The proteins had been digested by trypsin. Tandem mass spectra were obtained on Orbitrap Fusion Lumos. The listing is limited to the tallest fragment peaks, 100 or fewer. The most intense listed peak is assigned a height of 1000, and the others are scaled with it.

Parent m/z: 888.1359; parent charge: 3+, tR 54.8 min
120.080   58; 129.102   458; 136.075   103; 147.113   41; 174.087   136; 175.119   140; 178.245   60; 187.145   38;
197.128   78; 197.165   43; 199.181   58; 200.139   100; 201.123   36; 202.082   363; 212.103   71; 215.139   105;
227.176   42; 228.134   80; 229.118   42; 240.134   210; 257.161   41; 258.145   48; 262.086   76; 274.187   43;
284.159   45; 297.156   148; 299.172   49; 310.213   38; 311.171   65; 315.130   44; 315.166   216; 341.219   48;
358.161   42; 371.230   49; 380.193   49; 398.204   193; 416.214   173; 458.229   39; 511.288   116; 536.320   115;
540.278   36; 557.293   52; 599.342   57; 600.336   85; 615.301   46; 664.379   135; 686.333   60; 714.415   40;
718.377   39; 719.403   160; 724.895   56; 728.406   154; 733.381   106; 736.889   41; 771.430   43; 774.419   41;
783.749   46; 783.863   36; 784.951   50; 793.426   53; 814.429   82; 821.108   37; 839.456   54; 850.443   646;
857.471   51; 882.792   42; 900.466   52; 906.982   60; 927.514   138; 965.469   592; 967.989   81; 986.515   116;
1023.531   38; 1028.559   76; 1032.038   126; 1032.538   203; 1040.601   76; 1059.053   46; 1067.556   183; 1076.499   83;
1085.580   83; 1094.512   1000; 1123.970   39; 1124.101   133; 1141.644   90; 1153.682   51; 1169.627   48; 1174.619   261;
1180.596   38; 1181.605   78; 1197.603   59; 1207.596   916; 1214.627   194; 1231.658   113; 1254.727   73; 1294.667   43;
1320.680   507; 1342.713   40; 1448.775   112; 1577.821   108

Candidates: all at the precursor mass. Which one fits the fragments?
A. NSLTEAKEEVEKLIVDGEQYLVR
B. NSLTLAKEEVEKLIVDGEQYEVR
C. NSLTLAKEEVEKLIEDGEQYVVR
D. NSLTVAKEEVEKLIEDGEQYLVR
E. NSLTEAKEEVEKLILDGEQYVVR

Select C (NSLTLAKEEVEKLIEDGEQYVVR).

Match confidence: high
Interpreted peaks: 1094.512 is y9; 1207.596 is y10; 850.443 is y7; 965.469 is y8; 1320.680 is y11; 202.082 is b2; 1174.619 is y20++; 315.166 is b3; 240.134 is internal KE-H2O; 1032.538 is y17++ iso1; 1214.627 is b11; 398.204 is b4-H2O; 1067.556 is y18++; 416.214 is b4; 719.403 is b13-H2O++; 728.406 is b13++; 297.156 is b3-H2O; 175.119 is y1; 174.087 is a2; 664.379 is y5; 1124.101 is y19++; 1032.038 is y17++; 986.515 is b9; 511.288 is b5-H2O; 536.320 is y4; 1448.775 is y12; 1577.821 is y13; 215.139 is internal LT; 136.075 is imm. Y; 200.139 is internal AK; 600.336 is b6; 1076.499 is y9-H2O; 1085.580 is b10; 967.989 is y16++; 197.128 is internal LT-H2O; 906.982 is b16++; 1197.603 is b11-NH3; 199.181 is internal LI-CO; 724.895 is y12++; 839.456 is b8-H2O; 793.426 is y6; 857.471 is b8; 784.951 is b14++; 371.230 is internal EKL; 258.145 is internal KE; 315.130 is internal GEQ; 274.187 is y2; 229.118 is internal EV; 227.176 is internal LI; 358.161 is internal EEV; 257.161 is y2-NH3; 1342.713 is b12; 187.145 is internal LT-CO; 1023.531 is y17-NH3++; 821.108 is y21+++; 201.123 is internal SL